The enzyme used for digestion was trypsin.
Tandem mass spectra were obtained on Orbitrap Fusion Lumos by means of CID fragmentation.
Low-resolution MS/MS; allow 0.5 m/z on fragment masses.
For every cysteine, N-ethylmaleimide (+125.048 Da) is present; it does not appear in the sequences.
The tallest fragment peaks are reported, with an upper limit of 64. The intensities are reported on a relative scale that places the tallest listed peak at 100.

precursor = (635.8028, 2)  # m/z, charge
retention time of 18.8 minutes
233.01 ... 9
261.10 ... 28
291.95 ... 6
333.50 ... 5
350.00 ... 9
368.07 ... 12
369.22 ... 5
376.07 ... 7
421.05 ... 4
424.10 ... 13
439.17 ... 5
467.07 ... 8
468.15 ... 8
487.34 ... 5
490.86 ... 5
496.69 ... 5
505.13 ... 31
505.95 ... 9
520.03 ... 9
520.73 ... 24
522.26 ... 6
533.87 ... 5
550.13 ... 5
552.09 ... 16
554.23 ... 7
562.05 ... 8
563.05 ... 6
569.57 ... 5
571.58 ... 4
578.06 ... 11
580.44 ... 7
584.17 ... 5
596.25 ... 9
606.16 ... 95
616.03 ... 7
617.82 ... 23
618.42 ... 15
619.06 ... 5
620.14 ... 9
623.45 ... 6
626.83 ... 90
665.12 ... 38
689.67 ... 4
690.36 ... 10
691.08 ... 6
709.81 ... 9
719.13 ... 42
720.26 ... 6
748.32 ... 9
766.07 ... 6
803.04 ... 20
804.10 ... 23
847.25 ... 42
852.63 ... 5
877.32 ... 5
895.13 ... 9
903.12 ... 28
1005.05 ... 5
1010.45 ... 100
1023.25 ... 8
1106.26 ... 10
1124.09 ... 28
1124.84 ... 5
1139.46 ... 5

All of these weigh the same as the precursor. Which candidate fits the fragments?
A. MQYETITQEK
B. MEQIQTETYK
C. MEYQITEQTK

Best fit: C
Count of matched b and y ions: 8 for A, 5 for B and 15 for C.

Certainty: secure
Peak assignments: 1010.45 is y8 | 606.16 is y5 | 626.83 is precursor-H2O++ | 719.13 is y6 | 847.25 is y7 | 665.12 is b5 | 505.13 is y4 | 261.10 is b2 | 552.09 is b4 | 424.10 is b3 | 1106.26 is b9-H2O | 505.95 is y4 13C | 748.32 is b6-H2O | 895.13 is b7 | 233.01 is a2 | 1023.25 is b8 | 376.07 is y3 | 766.07 is b6 | 720.26 is y6 13C | 1139.46 is y9 | 877.32 is b7-H2O